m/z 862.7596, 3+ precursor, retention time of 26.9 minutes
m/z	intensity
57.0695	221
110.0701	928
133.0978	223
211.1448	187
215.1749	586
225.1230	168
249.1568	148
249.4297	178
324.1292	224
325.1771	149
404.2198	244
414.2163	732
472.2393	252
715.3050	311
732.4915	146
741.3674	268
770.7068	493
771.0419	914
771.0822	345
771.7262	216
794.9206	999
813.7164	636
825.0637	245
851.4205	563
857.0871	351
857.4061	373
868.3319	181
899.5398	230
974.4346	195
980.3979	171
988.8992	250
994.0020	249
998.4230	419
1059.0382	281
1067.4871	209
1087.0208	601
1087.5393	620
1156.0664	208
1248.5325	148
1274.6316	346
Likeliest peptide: IYHGEDAPDERWPWQASLLFR, low
Measured neutral mass: 2585.257 Da
Fragment annotation: 794.9206 -> y12^2+, 110.0701 -> imm. H, 771.0419 -> y19^3+ isotope, 414.2163 -> b3, 1087.0208 -> y18^2+, 770.7068 -> y19^3+, 998.4230 -> b9, 857.0871 -> parent-NH3^3+, 715.3050 -> b6, 994.0020 -> y16^2+, 825.0637 -> y20^3+, 324.1292 -> int HGE, 1067.4871 -> b18-H2O^2+, 980.3979 -> b9-H2O, 249.1568 -> a2

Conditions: The sample was taken from Equus caballus. Experimental condition: material: spermatozoa; method: reversed-phase UHPLC, positive ESI, Q-TOF, auto MS/MS, label-free. The digesting enzyme was trypsin. Fragmented by CID.